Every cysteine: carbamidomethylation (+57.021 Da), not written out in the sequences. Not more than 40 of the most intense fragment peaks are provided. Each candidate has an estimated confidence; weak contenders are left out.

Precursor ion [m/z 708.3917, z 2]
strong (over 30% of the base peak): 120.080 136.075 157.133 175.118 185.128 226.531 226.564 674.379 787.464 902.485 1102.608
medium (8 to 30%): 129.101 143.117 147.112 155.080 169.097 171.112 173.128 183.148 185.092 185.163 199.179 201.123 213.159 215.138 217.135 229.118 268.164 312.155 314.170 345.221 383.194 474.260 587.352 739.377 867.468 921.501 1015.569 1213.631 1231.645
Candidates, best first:
  ALESLDISLEAVR | firm, 99%
Monoisotopic mass: 1414.7668 Da; Mass error: +1.5 ppm; Explained intensity: 55%; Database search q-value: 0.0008; Residues whose order the peaks leave open: A1-L2, A11-V12
Fragment annotation: y8 902.485, a2 157.133, b2 185.128, y6 674.379, y1 175.118, y10 1102.608, y7 787.464, y11 1231.645, y9 1015.569, int(AV) 171.112, int(SL) 201.123, int(AV-CO) 143.117, int(SL-CO) 173.128, b3 314.170, y4 474.260, b4-H2O 383.194, y11-H2O 1213.631, y3 345.221, y5 587.352, int(LD) 229.118

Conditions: Sample details: material: tomb wall material. Digestion: trypsin. The peptides were measured on Orbitrap Exploris 480.